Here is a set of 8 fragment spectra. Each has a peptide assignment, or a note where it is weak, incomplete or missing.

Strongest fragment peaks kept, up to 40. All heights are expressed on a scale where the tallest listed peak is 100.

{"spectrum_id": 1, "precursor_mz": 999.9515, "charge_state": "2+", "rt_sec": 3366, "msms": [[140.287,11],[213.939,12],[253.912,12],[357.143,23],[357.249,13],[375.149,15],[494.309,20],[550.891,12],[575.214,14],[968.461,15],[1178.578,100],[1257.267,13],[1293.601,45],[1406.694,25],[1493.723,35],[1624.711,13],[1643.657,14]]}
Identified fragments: 357.249 y(3)+ +PIK | 494.309 y(4)+ +H | 1178.578 y(10)+ | 1293.601 y(11)+ +D | 1406.694 y(12)+ +L | 1493.723 y(13)+ +S | 375.149 b(4)+ | 357.143 b(4)-H2O+ | 575.214 b(6)-H2O+
Match: DSATMSLDPEEEAEHPIK (90%)
PTMs: none | Protein's organism: Homo sapiens | Order not shown by the fragments: D1-T4, P9-E14, P16-K18

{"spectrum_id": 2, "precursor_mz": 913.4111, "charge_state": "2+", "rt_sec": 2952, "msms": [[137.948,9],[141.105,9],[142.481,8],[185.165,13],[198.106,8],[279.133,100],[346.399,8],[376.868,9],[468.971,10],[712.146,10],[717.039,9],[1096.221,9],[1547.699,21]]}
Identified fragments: 279.133 y(2)+ +PY | 1547.699 b(12)+
Match: TYNMIQYYQNDIPY (60%)

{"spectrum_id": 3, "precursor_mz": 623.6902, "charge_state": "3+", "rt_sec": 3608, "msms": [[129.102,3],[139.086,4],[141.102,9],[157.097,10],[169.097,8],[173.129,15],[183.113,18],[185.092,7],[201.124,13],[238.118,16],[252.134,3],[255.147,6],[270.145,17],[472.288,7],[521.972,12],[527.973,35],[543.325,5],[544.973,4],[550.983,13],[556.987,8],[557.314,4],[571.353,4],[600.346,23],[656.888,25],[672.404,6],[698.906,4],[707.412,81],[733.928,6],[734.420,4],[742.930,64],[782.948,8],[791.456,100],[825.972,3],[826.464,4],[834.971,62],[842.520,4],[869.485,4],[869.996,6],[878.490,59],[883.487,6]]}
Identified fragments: 472.288 y(4)+ | 571.353 y(5)+ +V | 672.404 y(6)+ +T | 543.325 y(10)++ | 600.346 y(11)++ +N | 656.888 y(12)++ +L | 707.412 y(13)++ +T | 742.930 y(14)++ +A | 791.456 y(15)++ +P | 527.973 y(15)+++ | 834.971 y(16)++ +S | 556.987 y(16)+++ | 878.490 y(17)++ +S | 201.124 b(2)+ +LS | 255.147 y(2)-NH3+ | 733.928 y(14)-H2O++ | 734.420 y(14)-NH3++ | 782.948 y(15)-NH3++ | 825.972 y(16)-H2O++ | 826.464 y(16)-NH3++ | 869.485 y(17)-H2O++ | 183.113 b(2)-H2O+ | 270.145 b(3)-H2O+ | 173.129 a(2)+ | 141.102 internal PA-CO | 157.097 internal SP-CO | 169.097 internal PA | 185.092 internal SP
Match: LSSPATLNSRVATVSLPR (99%)
PTMs: none | Protein's organism: Sus scrofa | Order not shown by the fragments: S9-A12, S15-R18

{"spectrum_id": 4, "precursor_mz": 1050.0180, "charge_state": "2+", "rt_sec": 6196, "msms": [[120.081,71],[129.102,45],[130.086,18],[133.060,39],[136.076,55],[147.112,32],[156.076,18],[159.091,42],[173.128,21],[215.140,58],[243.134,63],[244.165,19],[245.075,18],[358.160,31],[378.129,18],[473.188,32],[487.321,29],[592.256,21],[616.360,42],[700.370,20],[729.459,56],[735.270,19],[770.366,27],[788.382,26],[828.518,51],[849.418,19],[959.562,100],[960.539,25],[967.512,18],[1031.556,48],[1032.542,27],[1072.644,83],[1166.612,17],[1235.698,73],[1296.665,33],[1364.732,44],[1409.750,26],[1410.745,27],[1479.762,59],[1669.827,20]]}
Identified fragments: 147.112 y(1)+ +K | 487.321 y(4)+ +NII | 616.360 y(5)+ +E | 729.459 y(6)+ +I | 828.518 y(7)+ +V | 959.562 y(8)+ +M | 1072.644 y(9)+ +I | 1235.698 y(10)+ +Y | 1364.732 y(11)+ +E | 1479.762 y(12)+ +D | 243.134 b(2)+ +LE | 358.160 b(3)+ +D | 473.188 b(4)+ +D | 735.270 b(6)+ +FD | 129.102 y(1)-H2O+ | 130.086 y(1)-NH3+ | 215.140 a(2)+ | 245.075 internal ED | 378.129 internal DDF | 120.081 immonium F | 136.076 immonium Y
Match: LEDDFDEYIMVIENIIK (99%)
PTMs: none | Protein's organism: Bos taurus | Order not shown by the fragments: L1-E2, N14-I16

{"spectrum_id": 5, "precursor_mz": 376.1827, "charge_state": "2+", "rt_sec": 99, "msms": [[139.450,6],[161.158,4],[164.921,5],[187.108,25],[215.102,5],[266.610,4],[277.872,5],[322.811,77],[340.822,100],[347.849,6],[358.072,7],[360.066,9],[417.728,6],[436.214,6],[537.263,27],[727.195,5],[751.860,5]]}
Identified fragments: 436.214 y(4)+ | 537.263 y(5)+ +T | 215.102 b(2)+ +DV | 187.108 a(2)+
Match: DVTSSSR (90%)
PTMs: none | Protein's organism: Homo sapiens | Order not shown by the fragments: D1-V2, S4-R7

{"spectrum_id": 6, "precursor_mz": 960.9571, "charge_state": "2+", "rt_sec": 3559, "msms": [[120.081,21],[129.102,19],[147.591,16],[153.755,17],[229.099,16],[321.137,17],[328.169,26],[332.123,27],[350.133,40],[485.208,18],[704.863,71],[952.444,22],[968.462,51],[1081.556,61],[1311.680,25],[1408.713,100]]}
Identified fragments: 968.462 y(9)+ | 1081.556 y(10)+ +L | 1311.680 y(12)+ +MV | 1408.713 y(13)+ +P | 704.863 y(13)++ | 350.133 b(3)+ +FDS | 129.102 y(1)-H2O+ | 332.123 b(3)-H2O+ | 952.444 precursor-NH3++ | 229.099 internal PM | 328.169 internal PMV | 120.081 immonium F
Match: FDSYPMVLGAQHFHSGK (90%)
PTMs: none | Protein's organism: Homo sapiens | Order not shown by the fragments: F1-S3, M6-V7, G9-K17

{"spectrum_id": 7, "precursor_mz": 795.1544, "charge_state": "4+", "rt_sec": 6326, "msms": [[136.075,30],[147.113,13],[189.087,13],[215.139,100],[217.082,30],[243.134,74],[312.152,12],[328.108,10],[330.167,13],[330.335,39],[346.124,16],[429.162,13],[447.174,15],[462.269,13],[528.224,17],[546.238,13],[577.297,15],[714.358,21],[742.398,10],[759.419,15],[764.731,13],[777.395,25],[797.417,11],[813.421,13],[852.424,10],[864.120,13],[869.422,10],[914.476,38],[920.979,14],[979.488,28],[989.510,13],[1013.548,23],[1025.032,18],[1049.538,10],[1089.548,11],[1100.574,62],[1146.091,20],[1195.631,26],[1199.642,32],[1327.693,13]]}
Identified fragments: 147.113 y(1)+ +K | 462.269 y(4)+ +FPA | 577.297 y(5)+ +D | 714.358 y(6)+ +H | 813.421 y(7)+ +V | 914.476 y(8)+ +T | 1013.548 y(9)+ +V | 1100.574 y(10)+ +S | 1199.642 y(11)+ +V | 1327.693 y(12)+ +Q | 920.979 y(18)++ | 989.510 y(19)++ +H | 1025.032 y(20)++ +A | 1089.548 y(21)++ +E | 1146.091 y(22)++ +L | 1195.631 y(23)++ +V | 797.417 y(23)+++ | 864.120 y(25)+++ +TV | 243.134 b(2)+ +LE | 330.167 b(3)+ +S | 869.422 b(17)++ | 312.152 b(3)-H2O+ | 215.139 a(2)+ | 189.087 internal ES-CO | 217.082 internal ES | 346.124 internal ESE | 447.174 internal SEET
Match: LESEETVVLEAHGGQGTIQVSVTVHDFPAK (99%)
PTMs: none | Protein's organism: Bos taurus | Order not shown by the fragments: L1-E2, T6-V7, G13-T17, F27-A29

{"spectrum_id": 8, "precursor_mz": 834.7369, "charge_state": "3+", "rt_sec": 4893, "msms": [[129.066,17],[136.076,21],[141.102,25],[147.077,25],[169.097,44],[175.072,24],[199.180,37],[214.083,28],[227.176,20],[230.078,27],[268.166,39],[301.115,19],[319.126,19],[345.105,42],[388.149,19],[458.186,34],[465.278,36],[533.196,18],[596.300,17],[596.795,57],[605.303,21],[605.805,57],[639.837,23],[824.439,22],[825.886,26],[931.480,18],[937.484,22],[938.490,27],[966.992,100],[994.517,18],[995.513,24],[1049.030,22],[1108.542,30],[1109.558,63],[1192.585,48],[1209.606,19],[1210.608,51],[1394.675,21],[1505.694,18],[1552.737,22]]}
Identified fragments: none made
Match: no peptide assigned

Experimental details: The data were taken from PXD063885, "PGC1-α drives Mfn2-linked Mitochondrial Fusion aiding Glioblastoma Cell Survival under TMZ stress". Derived from Homo sapiens. Proteins were subjected to digestion with trypsin. Spectra were acquired by HCD fragmentation; the instrument was Orbitrap Exploris 240.